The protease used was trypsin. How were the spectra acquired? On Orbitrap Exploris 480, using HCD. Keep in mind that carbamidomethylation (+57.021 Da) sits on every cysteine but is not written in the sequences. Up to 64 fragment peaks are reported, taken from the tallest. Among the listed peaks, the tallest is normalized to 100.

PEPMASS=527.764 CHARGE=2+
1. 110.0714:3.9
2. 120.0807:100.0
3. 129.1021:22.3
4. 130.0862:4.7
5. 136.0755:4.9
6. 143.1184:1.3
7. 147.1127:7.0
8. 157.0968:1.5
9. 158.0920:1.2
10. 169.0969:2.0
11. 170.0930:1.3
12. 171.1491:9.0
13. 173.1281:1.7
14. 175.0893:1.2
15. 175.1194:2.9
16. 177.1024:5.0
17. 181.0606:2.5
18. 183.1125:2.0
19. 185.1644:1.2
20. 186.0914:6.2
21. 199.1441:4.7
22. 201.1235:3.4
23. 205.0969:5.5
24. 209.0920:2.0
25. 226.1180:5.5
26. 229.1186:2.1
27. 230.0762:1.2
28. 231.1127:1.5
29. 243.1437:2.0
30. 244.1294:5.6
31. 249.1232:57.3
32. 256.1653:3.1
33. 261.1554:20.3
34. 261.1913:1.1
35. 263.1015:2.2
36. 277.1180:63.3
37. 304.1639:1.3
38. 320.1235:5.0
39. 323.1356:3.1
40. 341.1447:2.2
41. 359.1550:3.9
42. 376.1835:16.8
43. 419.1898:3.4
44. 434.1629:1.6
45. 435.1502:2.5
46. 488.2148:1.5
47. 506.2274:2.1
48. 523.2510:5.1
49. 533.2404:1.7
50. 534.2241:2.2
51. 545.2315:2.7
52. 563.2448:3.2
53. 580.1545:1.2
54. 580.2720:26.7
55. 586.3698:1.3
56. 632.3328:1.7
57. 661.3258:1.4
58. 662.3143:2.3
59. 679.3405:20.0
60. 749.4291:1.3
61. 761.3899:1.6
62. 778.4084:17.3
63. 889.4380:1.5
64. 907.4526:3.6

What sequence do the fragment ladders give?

The precursor is at m/z 527.764, its charge is 2+, and its neutral mass is 1053.513 Da.

For the y series, read from the C-terminus and start from water plus a proton (19.018):
y1 147.1127: +128.0949 = K
y2 261.1554: +114.0427 = N
y4 523.2510: +262.0956 = perhaps D + F, or M + M (order unknown)
y5 580.2720: +57.0210 = G
y7 778.4084: +198.1364 = a gap consistent with V + V
y8 907.4526: +129.0442 = E
Interval from the last y ion to the full peptide (MH+): 147.07 = F

b series, read from the N-terminus, beginning at a proton (1.007):
b2 277.1180: +276.1107 = perhaps E + F (order unknown)
b3 376.1835: +99.0655 = V
b ion 679.3405: +303.1570 = perhaps F + R (order unknown)
The whole peptide (MH+ - H2O) lies 357.17 above the last b ion, matching a stretch of undetermined residues

The complement of y 580.2720 lies 99.07 from b 376.1835: V
The complement of y 523.2510 lies 147.06 from b 679.3405: F
The complement of y 261.1554 lies 115.03 from b 679.3405: D

FEVVGFDNK, calculated mass 1053.513 Da, is the peptide that was matched.

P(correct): 0.99
Fragment matches: [(120.0807, "imm F"), (277.1180, "b2"), (249.1232, "a2"), (580.2720, "y5"), (129.1021, "y1-H2O"), (261.1554, "y2"), (679.3405, "b6"), (778.4084, "y7"), (376.1835, "b3"), (171.1491, "VV-CO internal"), (147.1127, "y1"), (244.1294, "y2-NH3"), (205.0969, "GF internal"), (523.2510, "y4"), (320.1235, "GFD internal"), (177.1024, "GF-CO internal"), (199.1441, "VV internal"), (130.0862, "y1-NH3"), (359.1550, "y3-NH3"), (907.4526, "y8"), (419.1898, "VGFD internal"), (201.1235, "EV-CO internal"), (563.2448, "y5-NH3"), (256.1653, "VVG internal"), (662.3143, "y6-NH3"), (263.1015, "FD internal"), (229.1186, "EV internal"), (506.2274, "y4-NH3"), (243.1437, "y2-H2O"), (157.0968, "VG internal"), (889.4380, "y8-H2O"), (304.1639, "VGF internal"), (230.0762, "DN internal")]